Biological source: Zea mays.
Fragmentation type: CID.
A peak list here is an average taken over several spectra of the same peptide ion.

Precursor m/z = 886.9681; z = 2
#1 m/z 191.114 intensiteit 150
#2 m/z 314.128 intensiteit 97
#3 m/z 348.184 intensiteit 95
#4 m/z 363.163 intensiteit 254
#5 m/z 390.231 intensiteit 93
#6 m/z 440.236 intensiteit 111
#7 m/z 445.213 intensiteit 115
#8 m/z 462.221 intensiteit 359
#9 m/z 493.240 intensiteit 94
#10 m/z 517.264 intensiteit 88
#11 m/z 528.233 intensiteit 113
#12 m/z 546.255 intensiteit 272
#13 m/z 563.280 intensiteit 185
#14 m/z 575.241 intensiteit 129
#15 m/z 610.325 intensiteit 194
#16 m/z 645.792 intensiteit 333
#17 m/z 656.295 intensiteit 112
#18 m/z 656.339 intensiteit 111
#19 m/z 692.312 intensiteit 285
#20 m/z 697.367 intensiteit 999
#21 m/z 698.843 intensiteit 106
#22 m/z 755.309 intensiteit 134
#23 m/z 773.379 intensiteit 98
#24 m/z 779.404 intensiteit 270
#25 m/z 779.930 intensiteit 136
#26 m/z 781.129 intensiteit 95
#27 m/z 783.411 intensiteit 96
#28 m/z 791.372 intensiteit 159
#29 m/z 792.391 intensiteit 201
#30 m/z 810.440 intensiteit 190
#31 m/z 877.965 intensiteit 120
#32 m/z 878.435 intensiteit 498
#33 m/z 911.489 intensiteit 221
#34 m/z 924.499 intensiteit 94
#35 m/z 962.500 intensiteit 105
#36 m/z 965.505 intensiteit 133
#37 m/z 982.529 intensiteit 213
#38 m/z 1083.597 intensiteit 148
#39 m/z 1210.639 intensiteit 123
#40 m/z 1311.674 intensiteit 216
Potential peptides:
  SQFVTEVATISAVQHR	0.99
Calculated monoisotopic mass: 1771.9217 Da | Intensity explained: 69% | Bond coverage: 11 of 15
Annotation: 440.236: y3, 610.325: y5, 697.367: y6, 810.440: y7, 911.489: y8, 982.529: y9, 1210.639: y11, 1311.674: y12, 656.339: y12^2, 779.404: y14^2, 363.163: b3, 462.221: b4, 563.280: b5, 692.312: b6, 791.372: b7, 965.505: y9-NH3, 445.213: b4-NH3, 546.255: b5-NH3, 773.379: b7-H2O, 877.965: prec-H2O^2, 878.435: prec-NH3^2, 348.184: internal FVT